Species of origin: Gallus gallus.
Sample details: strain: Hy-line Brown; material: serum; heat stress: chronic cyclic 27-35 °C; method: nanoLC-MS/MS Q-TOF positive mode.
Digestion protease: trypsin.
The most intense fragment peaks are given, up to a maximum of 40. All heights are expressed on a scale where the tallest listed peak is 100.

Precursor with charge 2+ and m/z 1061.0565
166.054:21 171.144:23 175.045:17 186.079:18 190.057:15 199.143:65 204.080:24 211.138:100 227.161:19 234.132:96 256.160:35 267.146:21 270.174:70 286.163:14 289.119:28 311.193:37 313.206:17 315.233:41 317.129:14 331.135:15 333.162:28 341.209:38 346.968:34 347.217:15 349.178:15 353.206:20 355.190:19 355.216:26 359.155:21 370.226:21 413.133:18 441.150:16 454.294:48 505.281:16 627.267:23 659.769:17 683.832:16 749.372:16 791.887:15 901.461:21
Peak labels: 234.132 (y2), 347.217 (y3), 505.281 (y5), 199.143 (b2), 270.174 (b3), 341.209 (b4), 454.294 (b5), 901.461 (y9-H2O), 171.144 (a2), 256.160 (internal AAL)
Possible sequences:
1. VVAALIEAANHIDDIAGTLSK (90%)
Modifications: none | Molecular formula: C93H157N25O31 | Precursor mass error: -23.2 ppm | Matched intensity: 38% | Backbone bonds with an ion: 7 of 20 | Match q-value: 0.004 | Order not fixed by the main ion series: I6-A16, G17-T18, S20-K21